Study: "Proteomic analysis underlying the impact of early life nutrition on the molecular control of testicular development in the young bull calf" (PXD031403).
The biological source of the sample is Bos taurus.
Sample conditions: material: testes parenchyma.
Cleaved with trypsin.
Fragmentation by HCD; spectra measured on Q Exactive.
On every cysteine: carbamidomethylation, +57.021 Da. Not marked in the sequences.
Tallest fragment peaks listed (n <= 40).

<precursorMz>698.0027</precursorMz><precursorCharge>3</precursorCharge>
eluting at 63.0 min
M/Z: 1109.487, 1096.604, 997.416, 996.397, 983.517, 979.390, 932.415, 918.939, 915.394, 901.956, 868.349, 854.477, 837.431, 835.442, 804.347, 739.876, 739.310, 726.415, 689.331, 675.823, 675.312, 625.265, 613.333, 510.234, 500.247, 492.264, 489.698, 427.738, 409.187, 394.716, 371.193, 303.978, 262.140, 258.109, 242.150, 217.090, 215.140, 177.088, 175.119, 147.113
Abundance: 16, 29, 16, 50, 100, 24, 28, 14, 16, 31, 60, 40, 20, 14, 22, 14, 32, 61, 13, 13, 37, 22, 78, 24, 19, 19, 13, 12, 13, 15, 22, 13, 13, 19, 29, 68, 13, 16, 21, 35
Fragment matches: 175.119 y1, 242.150 internal LQ, 258.109 internal QE, 371.193 internal LQE, 409.187 y3, 427.738 b7 2+, 489.698 y8-H2O 2+, 492.264 b8 2+, 500.247 b4, 510.234 y4, 613.333 b5, 625.265 y5, 726.415 b6, 739.310 y6, 804.347 y7-CH4SO, 854.477 b7, 868.349 y7, 932.415 y8-CH4SO, 979.390 y8-NH3, 983.517 b8, 996.397 y8, 1096.604 b9, 1109.487 y9
Leading candidate: ERDVILQELQENDTSM[+15.9949]R
Probability: 99%
Formula: C84H142N26O34S
Monoisotopic mass: 2090.9902 Da
Mass error: -1.9 ppm
Intensity explained: 68%
Species: Bos taurus
Residues whose order the peaks leave open: E1-V4, S15-M16